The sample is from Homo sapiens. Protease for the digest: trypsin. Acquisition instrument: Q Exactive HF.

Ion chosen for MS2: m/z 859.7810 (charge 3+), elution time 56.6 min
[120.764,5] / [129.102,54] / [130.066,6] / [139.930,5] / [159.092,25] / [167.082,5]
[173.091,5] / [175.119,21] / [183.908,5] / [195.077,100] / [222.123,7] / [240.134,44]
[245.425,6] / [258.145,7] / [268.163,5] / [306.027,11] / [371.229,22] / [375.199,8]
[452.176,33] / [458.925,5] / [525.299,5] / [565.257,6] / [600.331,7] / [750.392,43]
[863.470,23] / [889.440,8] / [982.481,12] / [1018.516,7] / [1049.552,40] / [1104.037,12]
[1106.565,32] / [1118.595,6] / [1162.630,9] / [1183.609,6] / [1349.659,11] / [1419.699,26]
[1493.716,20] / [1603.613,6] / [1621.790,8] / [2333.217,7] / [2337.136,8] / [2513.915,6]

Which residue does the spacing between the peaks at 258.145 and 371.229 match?
The peaks are 113.084 apart, matching leucine or isoleucine (L/I) with residue mass 113.084.

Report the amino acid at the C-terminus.
Arginine, symbol R.

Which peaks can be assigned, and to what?
175.119 is y1; 750.392 is y6; 863.470 is y7; 1049.552 is y8; 1106.565 is y9; 1349.659 is y11; 1493.716 is y13; 1621.790 is y14; 889.440 is y16^2; 982.481 is y18^2; 1104.037 is y21^2; 258.145 is b2; 371.229 is b3; 1419.699 is y12-NH3; 240.134 is b2-H2O; 525.299 is b5-H2O; 173.091 is TA internal; 159.092 is W immonium

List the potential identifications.
1. EKLTAASVGVQGSGWGWLGFNKER 0.99

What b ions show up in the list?
b2 and b3.

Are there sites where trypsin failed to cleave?
Yes; the enzyme missed 2, after K2 and K22.

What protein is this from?
Superoxide dismutase [Mn], mitochondrial (SOD2, P04179), residues 133 to 156.

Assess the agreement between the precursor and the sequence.
A theoretical m/z of 859.7785 puts the error at +2.9 ppm.